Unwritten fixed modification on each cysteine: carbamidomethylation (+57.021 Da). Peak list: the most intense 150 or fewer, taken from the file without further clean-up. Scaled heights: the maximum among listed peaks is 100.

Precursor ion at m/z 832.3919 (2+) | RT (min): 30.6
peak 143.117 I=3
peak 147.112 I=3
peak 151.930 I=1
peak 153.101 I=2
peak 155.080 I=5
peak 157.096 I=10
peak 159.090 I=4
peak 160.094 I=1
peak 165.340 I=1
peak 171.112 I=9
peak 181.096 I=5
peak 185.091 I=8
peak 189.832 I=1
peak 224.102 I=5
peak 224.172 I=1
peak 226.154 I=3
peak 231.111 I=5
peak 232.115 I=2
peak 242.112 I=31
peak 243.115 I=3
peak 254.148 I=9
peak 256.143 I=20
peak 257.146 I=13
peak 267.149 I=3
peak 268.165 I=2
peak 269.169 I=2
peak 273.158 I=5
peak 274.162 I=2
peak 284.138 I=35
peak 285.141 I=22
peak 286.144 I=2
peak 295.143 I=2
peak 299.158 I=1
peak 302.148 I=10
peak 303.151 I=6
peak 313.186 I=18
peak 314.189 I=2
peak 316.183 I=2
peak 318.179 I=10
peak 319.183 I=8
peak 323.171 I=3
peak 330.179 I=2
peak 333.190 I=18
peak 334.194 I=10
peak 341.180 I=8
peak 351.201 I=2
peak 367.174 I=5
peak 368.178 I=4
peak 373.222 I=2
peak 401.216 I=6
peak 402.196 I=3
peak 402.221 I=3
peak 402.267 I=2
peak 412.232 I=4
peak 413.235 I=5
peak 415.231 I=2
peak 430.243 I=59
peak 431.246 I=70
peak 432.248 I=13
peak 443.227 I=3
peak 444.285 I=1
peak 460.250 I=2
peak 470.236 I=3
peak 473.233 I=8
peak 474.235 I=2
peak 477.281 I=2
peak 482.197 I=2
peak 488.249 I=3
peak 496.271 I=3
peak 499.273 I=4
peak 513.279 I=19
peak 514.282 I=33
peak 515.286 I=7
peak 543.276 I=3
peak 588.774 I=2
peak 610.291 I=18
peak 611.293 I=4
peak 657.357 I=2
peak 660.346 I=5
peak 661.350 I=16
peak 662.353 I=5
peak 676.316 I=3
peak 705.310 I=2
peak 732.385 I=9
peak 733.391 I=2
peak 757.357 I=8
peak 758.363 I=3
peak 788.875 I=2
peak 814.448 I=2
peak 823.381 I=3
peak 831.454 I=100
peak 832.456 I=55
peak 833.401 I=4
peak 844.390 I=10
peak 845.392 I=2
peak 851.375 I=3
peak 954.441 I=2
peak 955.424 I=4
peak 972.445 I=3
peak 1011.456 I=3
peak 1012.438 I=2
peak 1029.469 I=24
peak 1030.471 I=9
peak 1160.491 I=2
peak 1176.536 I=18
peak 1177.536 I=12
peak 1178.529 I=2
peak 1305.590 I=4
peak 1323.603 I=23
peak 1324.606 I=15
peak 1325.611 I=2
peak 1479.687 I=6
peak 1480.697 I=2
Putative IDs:
1. SPGVFFGQSFHAN[-17.0265]GTK (confidence 70%)
Observed mass: 1662.769 Da
What each peak is: {"147.112": "y1", "157.096": "a2", "185.091": "b2", "224.102": "b3-18", "242.112": "b3", "243.115": "b3 iso1", "254.148": "internal-PGV", "313.186": "a4", "314.189": "a4 iso1", "323.171": "b4-18", "341.180": "b4", "401.216": "internal-PGVF", "402.196": "y4", "402.221": "internal-PGVF iso1", "460.250": "a5", "470.236": "b5-18", "473.233": "y5", "474.235": "y5 iso1", "488.249": "b5", "588.774": "y11^2", "610.291": "y6", "611.293": "y6 iso1", "757.357": "y7", "758.363": "y7 iso1", "788.875": "y15^2", "823.381": "precursor-18^2", "844.390": "y8", "845.392": "y8 iso1", "954.441": "y9-18", "955.424": "y9-17", "972.445": "y9", "1011.456": "y10-18", "1012.438": "y10-17", "1029.469": "y10", "1030.471": "y10 iso1", "1176.536": "y11", "1177.536": "y11 iso1", "1305.590": "y12-18", "1323.603": "y12", "1324.606": "y12 iso1", "1325.611": "y12 iso2", "1479.687": "y14", "1480.697": "y14 iso1"}

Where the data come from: The sample was sourced from Flavobacterium johnsoniae UW101. Sample conditions: strain: UW101; material: soluble fraction; extract: SDS-PAGE gel bands, trypsin digest. Enzyme used for proteolysis: trypsin. Instrument of acquisition: Orbitrap Fusion Lumos.